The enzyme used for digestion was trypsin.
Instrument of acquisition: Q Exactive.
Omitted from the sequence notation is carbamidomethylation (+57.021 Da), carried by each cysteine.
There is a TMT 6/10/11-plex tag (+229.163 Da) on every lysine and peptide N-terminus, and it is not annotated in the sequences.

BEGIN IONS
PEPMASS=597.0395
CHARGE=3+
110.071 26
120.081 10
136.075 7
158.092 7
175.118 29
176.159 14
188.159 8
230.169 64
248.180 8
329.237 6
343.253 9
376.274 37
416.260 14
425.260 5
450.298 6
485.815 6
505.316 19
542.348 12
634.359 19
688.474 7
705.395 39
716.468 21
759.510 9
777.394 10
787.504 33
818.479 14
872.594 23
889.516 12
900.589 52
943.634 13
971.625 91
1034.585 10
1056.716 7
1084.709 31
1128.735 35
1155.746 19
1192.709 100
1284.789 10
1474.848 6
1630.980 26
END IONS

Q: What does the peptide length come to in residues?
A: 10 residues long.

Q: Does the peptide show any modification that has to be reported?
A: Nope.

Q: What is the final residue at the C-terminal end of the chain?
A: Lysine, written K.

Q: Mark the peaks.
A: 376.27 (y1+) | 505.32 (y2+) | 634.36 (y3+) | 705.40 (y4+) | 818.48 (y5+) | 889.52 (y6+) | 716.47 (b2+) | 787.50 (b3+) | 900.59 (b4+) | 971.63 (b5+) | 1084.71 (b6+) | 1155.75 (b7+) | 1284.79 (b8+) | 688.47 (a2+) | 759.51 (a3+) | 872.59 (a4+) | 943.63 (a5+) | 1056.72 (a6+) | 230.17 (whole tag)

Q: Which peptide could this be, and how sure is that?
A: KEALAIAEEK
Posterior probability: 0.99

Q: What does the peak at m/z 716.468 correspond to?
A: m/z 716.468 = b2+; the first 2 residues (KE), charge 1+.

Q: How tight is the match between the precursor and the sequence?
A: By calculation the m/z is 597.0395, which means an error of +0.1 ppm.